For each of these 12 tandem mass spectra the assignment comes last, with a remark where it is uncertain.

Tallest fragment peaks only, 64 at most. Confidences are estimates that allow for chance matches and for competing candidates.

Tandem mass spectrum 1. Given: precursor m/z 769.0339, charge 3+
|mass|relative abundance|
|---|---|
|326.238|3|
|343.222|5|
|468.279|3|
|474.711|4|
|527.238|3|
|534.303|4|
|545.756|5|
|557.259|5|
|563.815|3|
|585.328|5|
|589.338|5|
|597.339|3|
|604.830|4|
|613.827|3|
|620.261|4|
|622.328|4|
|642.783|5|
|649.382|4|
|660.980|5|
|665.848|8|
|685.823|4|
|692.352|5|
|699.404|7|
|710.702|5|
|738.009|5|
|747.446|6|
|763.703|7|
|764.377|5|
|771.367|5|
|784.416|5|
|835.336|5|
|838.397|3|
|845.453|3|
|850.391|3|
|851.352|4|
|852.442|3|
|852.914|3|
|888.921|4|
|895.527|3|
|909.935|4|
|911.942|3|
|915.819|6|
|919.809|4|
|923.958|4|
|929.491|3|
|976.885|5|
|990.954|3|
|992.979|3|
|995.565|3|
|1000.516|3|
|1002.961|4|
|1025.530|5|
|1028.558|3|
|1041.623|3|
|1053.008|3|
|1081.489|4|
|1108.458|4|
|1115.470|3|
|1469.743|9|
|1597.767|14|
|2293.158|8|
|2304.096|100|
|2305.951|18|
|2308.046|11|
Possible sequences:
  K(hib)VPPADLKMMC(cam)LEEDASER 0.30
  KVPPADLK(hib)MMC(cam)LEEDASER 0.05
Localization is not certain.
Peaks accounted for, assuming the first:
835.336,y7
474.711,y8 2+
1108.458,y9
620.261,y10 2+
468.279,b8 2+

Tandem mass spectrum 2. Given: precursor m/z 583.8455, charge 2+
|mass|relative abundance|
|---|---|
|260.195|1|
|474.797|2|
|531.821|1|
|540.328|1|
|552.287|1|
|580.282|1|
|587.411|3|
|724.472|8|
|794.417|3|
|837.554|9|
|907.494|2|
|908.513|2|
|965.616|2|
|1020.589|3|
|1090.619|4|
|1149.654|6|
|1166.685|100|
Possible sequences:
  SNQIHK(hib)LLK 0.90
Calculated mass: 1165.6819 Da
Protein match: E3 ubiquitin-protein ligase BRE1A (Rnf20, Q5DTM8)
Position in protein: 768-776
Taxon: Mus musculus
Order not fixed by the main ion series: none
Peaks accounted for:
260.195,y2
587.411,y4
724.472,y5
837.554,y6
965.616,y7
540.328,y8 2+
580.282,b5
794.417,b6
907.494,b7
1020.589,b8
474.797,y7-NH3 2+
531.821,y8-NH3 2+
552.287,a5
1166.685,parent

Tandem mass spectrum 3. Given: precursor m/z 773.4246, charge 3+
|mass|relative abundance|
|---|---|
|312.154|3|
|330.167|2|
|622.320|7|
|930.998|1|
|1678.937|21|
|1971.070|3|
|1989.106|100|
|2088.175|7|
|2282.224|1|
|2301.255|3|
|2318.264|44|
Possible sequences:
  ETVPNVPQEALEK(hib)LLSVTHK 0.35
Peaks accounted for:
1678.937,y14
1989.106,y17
2088.175,y18
330.167,b3
1971.070,y17-H2O
312.154,b3-H2O
622.320,b6-H2O
2318.264,parent

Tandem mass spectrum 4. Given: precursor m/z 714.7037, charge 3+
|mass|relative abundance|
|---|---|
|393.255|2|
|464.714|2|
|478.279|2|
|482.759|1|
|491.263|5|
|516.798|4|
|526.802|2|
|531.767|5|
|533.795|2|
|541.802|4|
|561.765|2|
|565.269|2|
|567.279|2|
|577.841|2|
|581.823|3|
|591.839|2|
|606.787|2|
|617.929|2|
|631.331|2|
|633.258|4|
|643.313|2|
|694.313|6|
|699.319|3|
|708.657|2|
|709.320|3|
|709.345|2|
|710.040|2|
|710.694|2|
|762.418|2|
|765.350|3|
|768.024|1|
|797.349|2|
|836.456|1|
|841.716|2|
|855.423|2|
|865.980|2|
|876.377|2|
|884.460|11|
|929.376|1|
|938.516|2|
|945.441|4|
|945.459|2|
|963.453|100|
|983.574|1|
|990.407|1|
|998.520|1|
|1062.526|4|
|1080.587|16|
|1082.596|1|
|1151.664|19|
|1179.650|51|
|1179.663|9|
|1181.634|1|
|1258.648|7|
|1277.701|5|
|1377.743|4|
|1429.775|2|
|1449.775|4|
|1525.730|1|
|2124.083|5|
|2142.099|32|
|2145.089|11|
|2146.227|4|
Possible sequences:
  FGK(hib)HGGTIPVVPTAEFQDR 0.35
Peaks accounted for:
565.269,y4
694.313,y5
765.350,y6
963.453,y8
1062.526,y9
531.767,y9 2+
1258.648,y11
884.460,b8
491.263,b9 2+
1080.587,b10
1179.650,b11
1377.743,b13
945.441,y8-H2O
581.823,b11-NH3 2+
1151.664,a11
2142.099,parent

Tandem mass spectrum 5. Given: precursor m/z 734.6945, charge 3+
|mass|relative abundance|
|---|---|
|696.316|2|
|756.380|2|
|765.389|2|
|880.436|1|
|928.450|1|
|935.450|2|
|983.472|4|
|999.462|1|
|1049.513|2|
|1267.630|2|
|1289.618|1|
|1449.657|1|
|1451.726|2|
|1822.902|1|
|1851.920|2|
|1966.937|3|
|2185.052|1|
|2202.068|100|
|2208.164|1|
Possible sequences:
  HVNPK(hib)ASDAFHFFQSGQAK 0.35
Peaks accounted for:
765.389,y7
1049.513,y9
1267.630,y11
1851.920,y16
983.472,y17 2+
935.450,b8
1966.937,b17-H2O
2202.068,parent

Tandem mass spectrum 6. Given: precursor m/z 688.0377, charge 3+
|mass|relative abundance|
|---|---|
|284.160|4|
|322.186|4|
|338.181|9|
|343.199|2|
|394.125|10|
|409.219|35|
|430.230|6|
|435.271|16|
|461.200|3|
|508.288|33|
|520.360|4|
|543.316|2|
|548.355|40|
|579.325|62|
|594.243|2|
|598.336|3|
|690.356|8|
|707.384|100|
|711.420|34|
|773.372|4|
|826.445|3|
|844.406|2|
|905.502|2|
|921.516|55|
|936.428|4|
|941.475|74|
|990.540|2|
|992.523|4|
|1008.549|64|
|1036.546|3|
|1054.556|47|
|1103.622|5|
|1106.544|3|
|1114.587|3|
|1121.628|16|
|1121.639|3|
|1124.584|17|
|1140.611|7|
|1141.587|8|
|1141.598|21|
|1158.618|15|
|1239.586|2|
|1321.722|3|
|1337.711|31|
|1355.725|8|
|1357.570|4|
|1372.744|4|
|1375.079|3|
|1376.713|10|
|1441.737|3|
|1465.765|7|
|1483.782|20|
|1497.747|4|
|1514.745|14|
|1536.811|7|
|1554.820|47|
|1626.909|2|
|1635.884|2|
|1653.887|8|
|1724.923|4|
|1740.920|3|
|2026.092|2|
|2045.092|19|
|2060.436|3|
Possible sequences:
  HALIIYDDLSK(hib)QAVAYR 0.90
Calculated mass: 2061.0895 Da
Order not fixed by the main ion series: H1-L3, Y16-R17
Peaks accounted for:
338.181,y2
409.219,y3
508.288,y4
579.325,y5
707.384,y6
921.516,y7
1008.549,y8
1121.628,y9
1514.745,y12
1740.920,y14
322.186,b3
435.271,b4
548.355,b5
711.420,b6
826.445,b7
941.475,b8
1054.556,b9
1141.587,b10
1355.725,b11
1483.782,b12
1554.820,b13
1653.887,b14
1724.923,b15
690.356,y6-NH3
990.540,y8-H2O
1103.622,y9-H2O
1036.546,b9-H2O
1337.711,b11-H2O
1465.765,b12-H2O
1536.811,b13-H2O
1635.884,b14-H2O
520.360,a5
343.199,internal K(hib)Q
394.125,internal YDD
430.230,internal SK(hib)Q
543.316,internal LSK(hib)Q

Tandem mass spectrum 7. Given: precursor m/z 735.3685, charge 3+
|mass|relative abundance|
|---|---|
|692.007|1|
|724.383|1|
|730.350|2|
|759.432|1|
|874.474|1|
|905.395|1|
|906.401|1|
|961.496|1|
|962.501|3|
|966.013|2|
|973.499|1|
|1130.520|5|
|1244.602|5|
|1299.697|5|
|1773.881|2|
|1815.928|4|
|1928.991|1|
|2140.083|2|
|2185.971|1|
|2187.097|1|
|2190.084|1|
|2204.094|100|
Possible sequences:
  M(ox)QIMTHFPGAISDK(hib)IYIH 0.25
  MQIM(ox)THFPGAISDK(hib)IYIH 0.10
Localization is not certain.
Peaks accounted for, assuming the first:
759.432,y5
874.474,y6
961.496,y7
1299.697,y11
1815.928,y15
1928.991,y16
905.395,b7
1130.520,b10
2204.094,parent
906.401,b7 isotope

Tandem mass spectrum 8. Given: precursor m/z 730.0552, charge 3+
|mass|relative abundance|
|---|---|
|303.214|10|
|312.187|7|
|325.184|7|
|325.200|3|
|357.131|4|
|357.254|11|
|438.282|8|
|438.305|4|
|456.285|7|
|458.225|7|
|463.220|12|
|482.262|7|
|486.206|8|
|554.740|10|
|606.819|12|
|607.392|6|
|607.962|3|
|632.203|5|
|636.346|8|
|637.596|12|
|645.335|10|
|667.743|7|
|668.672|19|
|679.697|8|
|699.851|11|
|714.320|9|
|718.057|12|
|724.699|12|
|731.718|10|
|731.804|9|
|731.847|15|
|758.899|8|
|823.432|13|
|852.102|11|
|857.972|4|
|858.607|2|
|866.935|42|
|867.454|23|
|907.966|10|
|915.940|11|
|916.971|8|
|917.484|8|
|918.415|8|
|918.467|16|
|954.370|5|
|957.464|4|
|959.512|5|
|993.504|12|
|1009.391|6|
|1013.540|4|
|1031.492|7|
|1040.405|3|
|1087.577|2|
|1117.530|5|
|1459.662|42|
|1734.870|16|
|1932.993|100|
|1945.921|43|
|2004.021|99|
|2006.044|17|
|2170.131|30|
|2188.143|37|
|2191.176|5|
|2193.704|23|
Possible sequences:
  AIATVSENTK(hib)QEAIDEVKR 0.40
Peaks accounted for:
303.214,y2
959.512,y8
1087.577,y9
758.899,y12 2+
823.432,y13 2+
866.935,y14 2+
1932.993,y16
2004.021,y17
456.285,b5
907.966,y15-NH3 2+
993.504,y17-H2O 2+
606.819,b11-NH3 2+
2188.143,parent

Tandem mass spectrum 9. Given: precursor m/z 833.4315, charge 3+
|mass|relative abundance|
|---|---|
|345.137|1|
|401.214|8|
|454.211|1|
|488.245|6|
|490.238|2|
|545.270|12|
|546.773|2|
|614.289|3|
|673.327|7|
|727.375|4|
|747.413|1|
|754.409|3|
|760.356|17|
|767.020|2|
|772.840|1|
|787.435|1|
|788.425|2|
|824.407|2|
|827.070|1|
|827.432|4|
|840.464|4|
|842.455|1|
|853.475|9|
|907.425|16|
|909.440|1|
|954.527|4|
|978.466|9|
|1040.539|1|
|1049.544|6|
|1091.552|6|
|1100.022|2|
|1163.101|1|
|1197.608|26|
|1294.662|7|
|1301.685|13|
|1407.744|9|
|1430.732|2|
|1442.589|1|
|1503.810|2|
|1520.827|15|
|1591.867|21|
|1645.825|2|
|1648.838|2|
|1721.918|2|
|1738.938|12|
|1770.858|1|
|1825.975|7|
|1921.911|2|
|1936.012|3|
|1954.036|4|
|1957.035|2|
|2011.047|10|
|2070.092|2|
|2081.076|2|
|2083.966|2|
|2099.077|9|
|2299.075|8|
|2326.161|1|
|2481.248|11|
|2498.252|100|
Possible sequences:
  HTSSLK(succ)VTNEPILAFSQGSPER 0.85
Calculated mass: 2497.2449 Da
Protein match: Delta-1-pyrroline-5-carboxylate dehydrogenase, mitochondrial (Aldh4a1, Q8CHT0)
Position in protein: 25-46
Taxon: Mus musculus
Order not fixed by the main ion series: H1-V7, T8-N9, P11-I12, P20-R22
Peaks accounted for:
401.214,y3
488.245,y4
545.270,y5
673.327,y6
760.356,y7
907.425,y8
454.211,y8 2+
978.466,y9
1091.552,y10
1301.685,y12
1430.732,y13
1645.825,y15
2011.047,b18
1049.544,b19 2+
1936.012,b17-H2O
1040.539,b19-H2O 2+
827.432,parent-H2O 3+
2498.252,parent

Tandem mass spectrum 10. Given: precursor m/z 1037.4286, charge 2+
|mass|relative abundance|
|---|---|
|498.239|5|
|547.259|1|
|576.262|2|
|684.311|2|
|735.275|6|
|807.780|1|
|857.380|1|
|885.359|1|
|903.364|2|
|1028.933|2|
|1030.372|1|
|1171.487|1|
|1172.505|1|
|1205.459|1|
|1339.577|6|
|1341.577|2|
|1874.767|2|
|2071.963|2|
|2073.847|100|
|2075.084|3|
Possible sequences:
  AEC(cam)K(hib)C(cam)PAGEDWWYMGK 0.40
Peaks accounted for:
498.239,y4
684.311,y5
1171.487,y9
1339.577,y11
857.380,y13 2+
735.275,b5
903.364,b7
885.359,b7-H2O
1028.933,parent-NH3 2+
2073.847,parent

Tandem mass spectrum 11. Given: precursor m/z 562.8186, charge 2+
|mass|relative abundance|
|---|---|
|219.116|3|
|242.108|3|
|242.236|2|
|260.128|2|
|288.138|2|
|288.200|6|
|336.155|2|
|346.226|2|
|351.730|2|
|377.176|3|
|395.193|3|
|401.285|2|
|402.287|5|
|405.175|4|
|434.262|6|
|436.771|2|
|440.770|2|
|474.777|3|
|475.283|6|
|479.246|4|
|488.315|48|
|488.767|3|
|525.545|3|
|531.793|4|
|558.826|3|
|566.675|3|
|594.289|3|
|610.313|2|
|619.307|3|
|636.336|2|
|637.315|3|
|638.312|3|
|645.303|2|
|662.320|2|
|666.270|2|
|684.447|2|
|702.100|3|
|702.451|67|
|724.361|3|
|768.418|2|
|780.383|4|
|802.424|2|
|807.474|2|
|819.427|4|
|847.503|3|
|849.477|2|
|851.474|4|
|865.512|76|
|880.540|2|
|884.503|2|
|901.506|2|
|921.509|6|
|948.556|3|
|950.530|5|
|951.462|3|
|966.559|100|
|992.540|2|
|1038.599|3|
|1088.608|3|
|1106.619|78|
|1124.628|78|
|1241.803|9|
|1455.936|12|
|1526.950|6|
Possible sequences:
  SATYK(hib)SILR 0.90
Calculated mass: 1123.6237 Da
Protein match: DmX-like protein 1 (Dmxl1, Q6PNC0)
Position in protein: 1736-1744
Taxon: Mus musculus
Order not fixed by the main ion series: S1-A2
Peaks accounted for:
288.200,y2
401.285,y3
488.315,y4
702.451,y5
351.730,y5 2+
865.512,y6
966.559,y7
260.128,b3
637.315,b5
724.361,b6
950.530,b8
684.447,y5-H2O
847.503,y6-H2O
948.556,y7-H2O
474.777,y7-H2O 2+
405.175,b4-H2O
619.307,b5-H2O
819.427,b7-H2O
1124.628,parent
336.155,internal ATY
479.246,internal TYK(hib)

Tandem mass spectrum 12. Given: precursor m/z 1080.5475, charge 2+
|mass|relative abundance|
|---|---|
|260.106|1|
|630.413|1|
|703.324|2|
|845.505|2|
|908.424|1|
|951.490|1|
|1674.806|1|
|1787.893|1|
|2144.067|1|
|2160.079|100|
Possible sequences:
  VC(cam)LIGC(cam)GFSTGYGSAVK(hib)VAK 0.35
Peaks accounted for:
630.413,y5
845.505,y8
1674.806,y16
1787.893,y17
260.106,b2
703.324,b6
2160.079,parent

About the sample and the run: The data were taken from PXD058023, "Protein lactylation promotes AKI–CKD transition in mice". The sample is from Mus musculus. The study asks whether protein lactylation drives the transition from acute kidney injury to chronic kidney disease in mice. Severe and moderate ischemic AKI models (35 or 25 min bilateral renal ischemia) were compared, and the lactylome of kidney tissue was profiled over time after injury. Protein digestion was performed with trypsin. MS used: timsTOF Pro. Fragments with a clear isotope pattern were recalculated as singly charged ions.